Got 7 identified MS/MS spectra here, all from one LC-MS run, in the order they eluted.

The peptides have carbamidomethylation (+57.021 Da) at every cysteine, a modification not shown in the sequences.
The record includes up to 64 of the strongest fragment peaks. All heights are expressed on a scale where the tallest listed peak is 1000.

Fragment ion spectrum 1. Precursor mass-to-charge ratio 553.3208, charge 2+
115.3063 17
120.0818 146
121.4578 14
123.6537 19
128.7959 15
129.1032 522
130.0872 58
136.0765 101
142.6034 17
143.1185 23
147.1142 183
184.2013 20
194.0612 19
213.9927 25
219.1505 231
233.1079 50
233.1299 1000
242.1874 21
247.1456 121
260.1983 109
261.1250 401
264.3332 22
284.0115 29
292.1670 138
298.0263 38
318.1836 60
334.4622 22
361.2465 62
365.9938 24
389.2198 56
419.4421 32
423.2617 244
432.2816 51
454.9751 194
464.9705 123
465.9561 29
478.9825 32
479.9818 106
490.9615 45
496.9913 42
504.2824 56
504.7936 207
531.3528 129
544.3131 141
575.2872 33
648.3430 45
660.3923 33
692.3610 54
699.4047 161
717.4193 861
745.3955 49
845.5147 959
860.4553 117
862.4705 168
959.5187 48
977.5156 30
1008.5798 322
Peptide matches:
1. PYKGEVATLK | 0.99
Labelled peaks:
115.3063 17 [unknown]
120.0818 146 [unknown]
121.4578 14 [unknown]
123.6537 19 [unknown]
128.7959 15 [unknown]
129.1032 522 [y1-H2O]
130.0872 58 [y1-NH3]
136.0765 101 [imm(Y)]
142.6034 17 [unknown]
143.1185 23 [unknown]
147.1142 183 [y1]
184.2013 20 [unknown]
194.0612 19 [unknown]
213.9927 25 [unknown]
219.1505 231 [unknown]
233.1079 50 [unknown]
233.1299 1000 [a2]
242.1874 21 [y2-H2O]
247.1456 121 [unknown]
260.1983 109 [y2]
261.1250 401 [b2]
264.3332 22 [unknown]
284.0115 29 [unknown]
292.1670 138 [int YK]
298.0263 38 [unknown]
318.1836 60 [unknown]
334.4622 22 [unknown]
361.2465 62 [y3]
365.9938 24 [unknown]
389.2198 56 [b3]
419.4421 32 [unknown]
423.2617 244 [y8(2+)]
432.2816 51 [y4]
454.9751 194 [unknown]
464.9705 123 [unknown]
465.9561 29 [unknown]
478.9825 32 [unknown]
479.9818 106 [unknown]
490.9615 45 [unknown]
496.9913 42 [unknown]
504.2824 56 [unknown]
504.7936 207 [y9(2+)]
531.3528 129 [y5]
544.3131 141 [prec-H2O(2+)]
575.2872 33 [b5]
648.3430 45 [unknown]
660.3923 33 [y6]
692.3610 54 [unknown]
699.4047 161 [y7-H2O]
717.4193 861 [y7]
745.3955 49 [b7]
845.5147 959 [y8]
860.4553 117 [unknown]
862.4705 168 [unknown]
959.5187 48 [b9]
977.5156 30 [unknown]
1008.5798 322 [y9]

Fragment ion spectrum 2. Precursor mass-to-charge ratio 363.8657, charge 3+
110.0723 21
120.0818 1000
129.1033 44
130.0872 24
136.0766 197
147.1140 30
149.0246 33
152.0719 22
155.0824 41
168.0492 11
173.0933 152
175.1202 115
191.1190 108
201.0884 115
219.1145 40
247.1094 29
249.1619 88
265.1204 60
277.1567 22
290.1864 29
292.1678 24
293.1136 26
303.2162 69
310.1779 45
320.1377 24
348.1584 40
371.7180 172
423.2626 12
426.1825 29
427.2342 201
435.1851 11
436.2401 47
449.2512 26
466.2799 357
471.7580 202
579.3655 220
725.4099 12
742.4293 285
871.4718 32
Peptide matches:
1. FAEYIYKR | 0.99
Labelled peaks:
110.0723 21 [unknown]
120.0818 1000 [imm(F)]
129.1033 44 [unknown]
130.0872 24 [unknown]
136.0766 197 [imm(Y)]
147.1140 30 [unknown]
149.0246 33 [unknown]
152.0719 22 [unknown]
155.0824 41 [unknown]
168.0492 11 [unknown]
173.0933 152 [int AE-CO]
175.1202 115 [y1]
191.1190 108 [a2]
201.0884 115 [int AE]
219.1145 40 [b2]
247.1094 29 [unknown]
249.1619 88 [int YI-CO]
265.1204 60 [int EY-CO]
277.1567 22 [int YI]
290.1864 29 [y4(2+)]
292.1678 24 [int YK]
293.1136 26 [int EY]
303.2162 69 [y2]
310.1779 45 [unknown]
320.1377 24 [unknown]
348.1584 40 [b3]
371.7180 172 [y5(2+)]
423.2626 12 [unknown]
426.1825 29 [unknown]
427.2342 201 [y6-H2O(2+)]
435.1851 11 [unknown]
436.2401 47 [y6(2+)]
449.2512 26 [y3-NH3]
466.2799 357 [y3]
471.7580 202 [y7(2+)]
579.3655 220 [y4]
725.4099 12 [y5-NH3]
742.4293 285 [y5]
871.4718 32 [y6]

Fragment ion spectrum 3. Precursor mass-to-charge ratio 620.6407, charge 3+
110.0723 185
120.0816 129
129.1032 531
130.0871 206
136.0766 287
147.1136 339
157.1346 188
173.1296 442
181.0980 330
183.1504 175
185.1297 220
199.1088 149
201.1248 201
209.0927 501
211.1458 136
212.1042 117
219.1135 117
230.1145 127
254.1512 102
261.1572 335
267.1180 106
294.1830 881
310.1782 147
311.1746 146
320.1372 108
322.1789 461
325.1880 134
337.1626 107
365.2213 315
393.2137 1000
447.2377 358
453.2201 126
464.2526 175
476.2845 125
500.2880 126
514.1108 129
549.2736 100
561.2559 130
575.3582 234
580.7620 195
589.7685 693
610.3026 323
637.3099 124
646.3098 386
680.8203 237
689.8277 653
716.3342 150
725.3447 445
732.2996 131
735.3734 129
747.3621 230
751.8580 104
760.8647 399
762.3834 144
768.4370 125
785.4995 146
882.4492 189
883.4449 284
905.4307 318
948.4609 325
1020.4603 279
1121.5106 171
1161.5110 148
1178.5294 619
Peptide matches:
1. EPIAASLGTDGTHYWNK | 0.99
Labelled peaks:
110.0723 185 [imm(H)]
120.0816 129 [unknown]
129.1032 531 [y1-H2O]
130.0871 206 [y1-NH3]
136.0766 287 [imm(Y)]
147.1136 339 [y1]
157.1346 188 [int IA-CO]
173.1296 442 [int SL-CO]
181.0980 330 [unknown]
183.1504 175 [int PI-CO]
185.1297 220 [int IA]
199.1088 149 [a2]
201.1248 201 [int SL]
209.0927 501 [b2-H2O]
211.1458 136 [int PI]
212.1042 117 [int AAS-H2O]
219.1135 117 [unknown]
230.1145 127 [int AAS]
254.1512 102 [unknown]
261.1572 335 [y2]
267.1180 106 [unknown]
294.1830 881 [unknown]
310.1782 147 [unknown]
311.1746 146 [unknown]
320.1372 108 [unknown]
322.1789 461 [b3-H2O]
325.1880 134 [unknown]
337.1626 107 [unknown]
365.2213 315 [unknown]
393.2137 1000 [b4-H2O]
447.2377 358 [y3]
453.2201 126 [y7(2+)]
464.2526 175 [b5-H2O]
476.2845 125 [unknown]
500.2880 126 [unknown]
514.1108 129 [unknown]
549.2736 100 [unknown]
561.2559 130 [y9(2+)]
575.3582 234 [unknown]
580.7620 195 [y10-H2O(2+)]
589.7685 693 [y10(2+)]
610.3026 323 [y4]
637.3099 124 [y11-H2O(2+)]
646.3098 386 [y11(2+)]
680.8203 237 [y12-H2O(2+)]
689.8277 653 [y12(2+)]
716.3342 150 [y13-H2O(2+)]
725.3447 445 [y13(2+)]
732.2996 131 [unknown]
735.3734 129 [unknown]
747.3621 230 [y5]
751.8580 104 [y14-H2O(2+)]
760.8647 399 [y14(2+)]
762.3834 144 [unknown]
768.4370 125 [unknown]
785.4995 146 [unknown]
882.4492 189 [unknown]
883.4449 284 [unknown]
905.4307 318 [y7]
948.4609 325 [unknown]
1020.4603 279 [y8]
1121.5106 171 [y9]
1161.5110 148 [y10-NH3]
1178.5294 619 [y10]

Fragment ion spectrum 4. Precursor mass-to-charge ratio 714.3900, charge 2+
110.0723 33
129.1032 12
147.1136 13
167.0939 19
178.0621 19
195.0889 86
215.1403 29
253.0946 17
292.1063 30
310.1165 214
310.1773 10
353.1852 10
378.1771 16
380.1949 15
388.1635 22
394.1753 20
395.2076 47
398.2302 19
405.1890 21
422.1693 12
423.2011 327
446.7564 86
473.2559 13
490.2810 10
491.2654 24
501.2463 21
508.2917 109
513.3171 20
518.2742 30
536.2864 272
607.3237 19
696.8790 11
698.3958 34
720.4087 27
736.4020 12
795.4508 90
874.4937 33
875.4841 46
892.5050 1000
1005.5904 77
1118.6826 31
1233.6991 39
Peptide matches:
1. GHDLLPPGGAPAGLR | 0.90
Labelled peaks:
110.0723 33 [imm(H)]
129.1032 12 [unknown]
147.1136 13 [unknown]
167.0939 19 [a2]
178.0621 19 [unknown]
195.0889 86 [b2]
215.1403 29 [unknown]
253.0946 17 [int HD]
292.1063 30 [b3-H2O]
310.1165 214 [b3]
310.1773 10 [unknown]
353.1852 10 [unknown]
378.1771 16 [unknown]
380.1949 15 [int PPGGA]
388.1635 22 [unknown]
394.1753 20 [unknown]
395.2076 47 [a4]
398.2302 19 [y9(2+)]
405.1890 21 [b4-H2O]
422.1693 12 [unknown]
423.2011 327 [b4]
446.7564 86 [y10(2+)]
473.2559 13 [unknown]
490.2810 10 [unknown]
491.2654 24 [unknown]
501.2463 21 [unknown]
508.2917 109 [a5]
513.3171 20 [y5]
518.2742 30 [b5-H2O]
536.2864 272 [b5]
607.3237 19 [unknown]
696.8790 11 [unknown]
698.3958 34 [y8]
720.4087 27 [unknown]
736.4020 12 [unknown]
795.4508 90 [y9]
874.4937 33 [unknown]
875.4841 46 [y10-NH3]
892.5050 1000 [y10]
1005.5904 77 [y11]
1118.6826 31 [y12]
1233.6991 39 [y13]

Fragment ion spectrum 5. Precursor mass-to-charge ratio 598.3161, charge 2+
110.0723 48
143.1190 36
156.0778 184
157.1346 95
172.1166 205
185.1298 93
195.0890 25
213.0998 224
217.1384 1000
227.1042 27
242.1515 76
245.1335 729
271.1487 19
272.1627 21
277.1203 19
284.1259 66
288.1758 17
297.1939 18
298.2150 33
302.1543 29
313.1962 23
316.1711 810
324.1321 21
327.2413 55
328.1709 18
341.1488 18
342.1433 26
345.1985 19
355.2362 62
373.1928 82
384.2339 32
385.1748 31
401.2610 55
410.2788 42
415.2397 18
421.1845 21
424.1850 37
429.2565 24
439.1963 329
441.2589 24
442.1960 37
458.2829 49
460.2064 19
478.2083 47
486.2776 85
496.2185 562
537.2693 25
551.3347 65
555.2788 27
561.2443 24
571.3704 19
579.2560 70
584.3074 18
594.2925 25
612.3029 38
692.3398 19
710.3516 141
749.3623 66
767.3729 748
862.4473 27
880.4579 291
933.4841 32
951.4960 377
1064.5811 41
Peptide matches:
1. MLALGITGPEGH | 0.99
Labelled peaks:
110.0723 48 [imm(H)]
143.1190 36 [unknown]
156.0778 184 [y1]
157.1346 95 [int LA-CO]
172.1166 205 [unknown]
185.1298 93 [int LA]
195.0890 25 [y2-H2O]
213.0998 224 [y2]
217.1384 1000 [a2]
227.1042 27 [int PE]
242.1515 76 [int ALG]
245.1335 729 [b2]
271.1487 19 [unknown]
272.1627 21 [int GIT]
277.1203 19 [unknown]
284.1259 66 [int GPE]
288.1758 17 [a3]
297.1939 18 [unknown]
298.2150 33 [int LAL]
302.1543 29 [unknown]
313.1962 23 [unknown]
316.1711 810 [b3]
324.1321 21 [y3-H2O]
327.2413 55 [unknown]
328.1709 18 [unknown]
341.1488 18 [int GPEG]
342.1433 26 [y3]
345.1985 19 [unknown]
355.2362 62 [int LALG]
373.1928 82 [unknown]
384.2339 32 [unknown]
385.1748 31 [int TGPE]
401.2610 55 [a4]
410.2788 42 [unknown]
415.2397 18 [unknown]
421.1845 21 [y4-H2O]
424.1850 37 [unknown]
429.2565 24 [b4]
439.1963 329 [y4]
441.2589 24 [unknown]
442.1960 37 [unknown]
458.2829 49 [a5]
460.2064 19 [unknown]
478.2083 47 [y5-H2O]
486.2776 85 [b5]
496.2185 562 [y5]
537.2693 25 [unknown]
551.3347 65 [unknown]
555.2788 27 [unknown]
561.2443 24 [unknown]
571.3704 19 [unknown]
579.2560 70 [y6-H2O]
584.3074 18 [unknown]
594.2925 25 [unknown]
612.3029 38 [unknown]
692.3398 19 [y7-H2O]
710.3516 141 [y7]
749.3623 66 [y8-H2O]
767.3729 748 [y8]
862.4473 27 [y9-H2O]
880.4579 291 [y9]
933.4841 32 [y10-H2O]
951.4960 377 [y10]
1064.5811 41 [y11]

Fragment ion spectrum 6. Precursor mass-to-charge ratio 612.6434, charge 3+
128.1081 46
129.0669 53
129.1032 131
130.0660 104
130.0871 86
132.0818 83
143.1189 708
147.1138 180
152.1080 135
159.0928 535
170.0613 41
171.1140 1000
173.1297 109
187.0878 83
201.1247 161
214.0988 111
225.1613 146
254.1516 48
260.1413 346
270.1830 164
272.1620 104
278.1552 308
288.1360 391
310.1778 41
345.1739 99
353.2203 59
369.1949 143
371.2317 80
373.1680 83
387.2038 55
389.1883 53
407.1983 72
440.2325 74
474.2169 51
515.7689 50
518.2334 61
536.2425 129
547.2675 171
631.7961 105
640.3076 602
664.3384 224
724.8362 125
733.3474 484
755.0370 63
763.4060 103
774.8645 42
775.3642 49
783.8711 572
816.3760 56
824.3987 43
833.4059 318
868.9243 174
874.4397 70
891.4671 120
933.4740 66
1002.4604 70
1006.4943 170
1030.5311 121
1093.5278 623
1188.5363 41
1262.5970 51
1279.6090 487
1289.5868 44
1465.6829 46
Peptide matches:
1. VAVTWWSDQVKEEMK | 0.99
Labelled peaks:
128.1081 46 [unknown]
129.0669 53 [unknown]
129.1032 131 [y1-H2O]
130.0660 104 [unknown]
130.0871 86 [y1-NH3]
132.0818 83 [unknown]
143.1189 708 [a2]
147.1138 180 [y1]
152.1080 135 [unknown]
159.0928 535 [imm(W)]
170.0613 41 [unknown]
171.1140 1000 [b2]
173.1297 109 [int VT-CO]
187.0878 83 [unknown]
201.1247 161 [int VT]
214.0988 111 [unknown]
225.1613 146 [unknown]
254.1516 48 [int AVT-H2O]
260.1413 346 [int TW-CO]
270.1830 164 [b3]
272.1620 104 [int AVT]
278.1552 308 [y2]
288.1360 391 [int TW]
310.1778 41 [unknown]
345.1739 99 [int WW-CO]
353.2203 59 [b4-H2O]
369.1949 143 [int VTW-H2O]
371.2317 80 [b4]
373.1680 83 [int WW]
387.2038 55 [int VTW]
389.1883 53 [y3-H2O]
407.1983 72 [y3]
440.2325 74 [unknown]
474.2169 51 [int TWW]
515.7689 50 [unknown]
518.2334 61 [y4-H2O]
536.2425 129 [y4]
547.2675 171 [y9(2+)]
631.7961 105 [y10-NH3(2+)]
640.3076 602 [y10(2+)]
664.3384 224 [y5]
724.8362 125 [y11-NH3(2+)]
733.3474 484 [y11(2+)]
755.0370 63 [unknown]
763.4060 103 [y6]
774.8645 42 [y12-H2O(2+)]
775.3642 49 [y12-NH3(2+)]
783.8711 572 [y12(2+)]
816.3760 56 [unknown]
824.3987 43 [y13-H2O(2+)]
833.4059 318 [y13(2+)]
868.9243 174 [y14(2+)]
874.4397 70 [y7-NH3]
891.4671 120 [y7]
933.4740 66 [unknown]
1002.4604 70 [unknown]
1006.4943 170 [y8]
1030.5311 121 [unknown]
1093.5278 623 [y9]
1188.5363 41 [unknown]
1262.5970 51 [unknown]
1279.6090 487 [y10]
1289.5868 44 [unknown]
1465.6829 46 [y11]

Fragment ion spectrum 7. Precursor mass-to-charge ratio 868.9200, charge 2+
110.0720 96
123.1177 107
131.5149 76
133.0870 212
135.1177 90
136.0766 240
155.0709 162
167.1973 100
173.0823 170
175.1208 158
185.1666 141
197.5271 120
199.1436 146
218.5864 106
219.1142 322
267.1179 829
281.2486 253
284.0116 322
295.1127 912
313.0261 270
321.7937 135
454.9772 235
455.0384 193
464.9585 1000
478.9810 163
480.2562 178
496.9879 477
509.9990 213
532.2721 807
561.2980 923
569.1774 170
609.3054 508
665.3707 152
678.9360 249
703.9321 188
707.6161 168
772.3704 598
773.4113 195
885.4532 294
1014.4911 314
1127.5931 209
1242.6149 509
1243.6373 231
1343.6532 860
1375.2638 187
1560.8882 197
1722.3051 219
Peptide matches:
1. YMVTDLELYEAFSR | 0.99
Labelled peaks:
110.0720 96 [unknown]
123.1177 107 [unknown]
131.5149 76 [unknown]
133.0870 212 [unknown]
135.1177 90 [unknown]
136.0766 240 [imm(Y)]
155.0709 162 [unknown]
167.1973 100 [unknown]
173.0823 170 [unknown]
175.1208 158 [y1]
185.1666 141 [unknown]
197.5271 120 [unknown]
199.1436 146 [unknown]
218.5864 106 [unknown]
219.1142 322 [unknown]
267.1179 829 [a2]
281.2486 253 [unknown]
284.0116 322 [unknown]
295.1127 912 [b2]
313.0261 270 [unknown]
321.7937 135 [unknown]
454.9772 235 [unknown]
455.0384 193 [unknown]
464.9585 1000 [unknown]
478.9810 163 [unknown]
480.2562 178 [y4]
496.9879 477 [unknown]
509.9990 213 [unknown]
532.2721 807 [unknown]
561.2980 923 [unknown]
569.1774 170 [unknown]
609.3054 508 [y5]
665.3707 152 [unknown]
678.9360 249 [unknown]
703.9321 188 [unknown]
707.6161 168 [unknown]
772.3704 598 [y6]
773.4113 195 [unknown]
885.4532 294 [y7]
1014.4911 314 [y8]
1127.5931 209 [y9]
1242.6149 509 [y10]
1243.6373 231 [unknown]
1343.6532 860 [y11]
1375.2638 187 [unknown]
1560.8882 197 [unknown]
1722.3051 219 [unknown]

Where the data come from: The origin of the sample is Homo sapiens. Fragmentation used: HCD.